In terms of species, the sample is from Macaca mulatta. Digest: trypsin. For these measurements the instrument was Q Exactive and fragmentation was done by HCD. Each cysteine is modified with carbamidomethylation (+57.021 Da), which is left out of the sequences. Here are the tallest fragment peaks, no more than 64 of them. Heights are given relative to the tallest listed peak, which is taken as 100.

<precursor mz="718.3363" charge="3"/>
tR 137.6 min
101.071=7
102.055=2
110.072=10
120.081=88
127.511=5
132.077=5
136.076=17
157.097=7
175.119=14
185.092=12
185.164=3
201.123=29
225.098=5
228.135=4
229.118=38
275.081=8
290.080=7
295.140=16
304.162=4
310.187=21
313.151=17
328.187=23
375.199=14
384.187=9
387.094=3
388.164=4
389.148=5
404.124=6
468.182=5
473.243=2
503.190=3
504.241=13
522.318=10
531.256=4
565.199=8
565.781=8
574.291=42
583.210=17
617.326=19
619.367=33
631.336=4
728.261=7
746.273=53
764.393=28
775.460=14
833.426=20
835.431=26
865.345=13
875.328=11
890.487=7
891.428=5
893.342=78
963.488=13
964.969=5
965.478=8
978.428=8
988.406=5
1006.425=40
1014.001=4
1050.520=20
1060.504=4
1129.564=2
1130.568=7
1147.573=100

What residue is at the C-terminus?
R, that is, arginine.

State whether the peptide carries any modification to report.
No modifications to list.

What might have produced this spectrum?
HSAGDDYFIPSQAFLEAER (confident, 99%)

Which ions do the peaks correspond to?
101.071 Q immonium | 102.055 E immonium | 110.072 H immonium | 120.081 F immonium | 136.076 Y immonium | 157.097 internal PS-CO | 175.119 y1 | 185.092 internal PS | 225.098 b2 | 295.140 internal PSQ-H2O | 304.162 y2 | 313.151 internal PSQ | 375.199 y3 | 384.187 internal PSQA | 468.182 b5 | 473.243 y8-H2O^2 | 504.241 y4 | 531.256 internal PSQAF | 565.199 b6-H2O | 565.781 y10-NH3^2 | 574.291 y10^2 | 583.210 b6 | 617.326 y5 | 728.261 b7-H2O | 746.273 b7 | 764.393 y6 | 835.431 y7 | 865.345 a8 | 875.328 b8-H2O | 893.342 b8 | 963.488 y8 | 978.428 a9 | 1006.425 b9 | 1050.520 y9 | 1129.564 y10-H2O | 1147.573 y10

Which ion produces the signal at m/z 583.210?
The ion observed at m/z 583.210 is b6. It represents the first 6 residues (HSAGDD), charge 1+.

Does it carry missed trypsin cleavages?
Zero.